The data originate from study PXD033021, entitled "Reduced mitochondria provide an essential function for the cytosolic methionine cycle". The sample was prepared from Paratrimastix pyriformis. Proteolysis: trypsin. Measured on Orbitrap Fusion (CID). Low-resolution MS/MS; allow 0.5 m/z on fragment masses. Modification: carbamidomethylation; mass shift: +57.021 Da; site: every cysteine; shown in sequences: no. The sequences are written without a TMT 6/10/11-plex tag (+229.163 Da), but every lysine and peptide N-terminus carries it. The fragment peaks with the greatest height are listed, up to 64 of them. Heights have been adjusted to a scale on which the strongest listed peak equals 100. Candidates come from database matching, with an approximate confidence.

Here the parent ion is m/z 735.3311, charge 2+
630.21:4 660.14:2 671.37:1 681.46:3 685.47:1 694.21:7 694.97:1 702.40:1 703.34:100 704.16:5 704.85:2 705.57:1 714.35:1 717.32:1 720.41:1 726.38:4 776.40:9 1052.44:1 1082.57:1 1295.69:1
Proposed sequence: GTWSDM[Oxidation]ENER
Assignment confidence: 90%
Mods: oxidation on M6 | Molecular formula: C57[13C]4H93N16[15N]O23S | Calculated monoisotopic mass: 1468.6455 Da | Explained intensity: 15% | Bond coverage: 2 of 9 | From protein: Myb-like domain-containing protein (PAPYR_9068, A0ABQ8U989) | Protein positions: 160-169 | Species: Paratrimastix pyriformis | Order not fixed by the main ion series: G1-D5, M6-E7, N8-R10
Annotation: 694.21 = y5 | 726.38 = precursor-H2O^2+ | 776.40 = b5 | 1052.44 = b7